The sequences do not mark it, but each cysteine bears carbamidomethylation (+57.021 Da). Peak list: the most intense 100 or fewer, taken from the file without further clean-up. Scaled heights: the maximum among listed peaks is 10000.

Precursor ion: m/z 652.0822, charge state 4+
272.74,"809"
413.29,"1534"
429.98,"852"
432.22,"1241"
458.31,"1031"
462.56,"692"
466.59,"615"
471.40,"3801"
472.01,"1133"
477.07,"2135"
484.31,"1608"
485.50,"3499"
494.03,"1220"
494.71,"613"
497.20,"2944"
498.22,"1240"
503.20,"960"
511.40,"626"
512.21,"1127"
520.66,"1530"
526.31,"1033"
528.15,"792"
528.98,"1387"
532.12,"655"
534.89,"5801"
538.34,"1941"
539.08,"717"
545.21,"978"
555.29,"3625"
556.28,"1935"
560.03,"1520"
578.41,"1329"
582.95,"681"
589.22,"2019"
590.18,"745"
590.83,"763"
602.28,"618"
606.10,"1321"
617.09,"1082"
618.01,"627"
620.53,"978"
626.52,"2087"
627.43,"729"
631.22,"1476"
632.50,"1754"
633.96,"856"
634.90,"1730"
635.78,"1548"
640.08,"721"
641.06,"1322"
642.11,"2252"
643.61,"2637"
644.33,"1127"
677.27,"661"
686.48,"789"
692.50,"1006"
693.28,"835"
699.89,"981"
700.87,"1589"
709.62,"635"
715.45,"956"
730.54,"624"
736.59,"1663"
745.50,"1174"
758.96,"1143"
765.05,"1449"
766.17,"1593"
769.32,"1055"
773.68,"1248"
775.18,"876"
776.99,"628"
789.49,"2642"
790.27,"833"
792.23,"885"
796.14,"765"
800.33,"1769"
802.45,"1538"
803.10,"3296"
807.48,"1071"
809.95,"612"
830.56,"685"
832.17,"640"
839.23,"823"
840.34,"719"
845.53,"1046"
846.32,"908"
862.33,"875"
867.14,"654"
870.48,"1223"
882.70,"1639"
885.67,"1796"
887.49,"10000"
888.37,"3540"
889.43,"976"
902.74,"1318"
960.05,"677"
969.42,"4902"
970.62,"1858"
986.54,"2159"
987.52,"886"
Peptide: GENGIVGPTGSVGAAGPSGPNGPPGPVGSR(+6)
Probability correct: 0.25
Not ruled out: SGSCSHILQGHRQEILAVSWSPR (confidence 0.20); something unlisted (confidence 0.55)
Annotated peaks (best match): b5 = 471.40; b11++ = 485.50; b12++ = 534.89; y6 = 578.41; b20++ = 832.17; b11 = 969.42; b11 M+1 = 970.62

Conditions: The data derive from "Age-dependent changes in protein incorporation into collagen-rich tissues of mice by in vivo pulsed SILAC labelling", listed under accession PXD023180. Biological source: Mus musculus. Sample details: treatment: pulsed SILAC heavy lysine diet. Cleaved with trypsin. How were the ions fragmented? By CID. Fragment masses are of low resolution, good to about 0.5 m/z.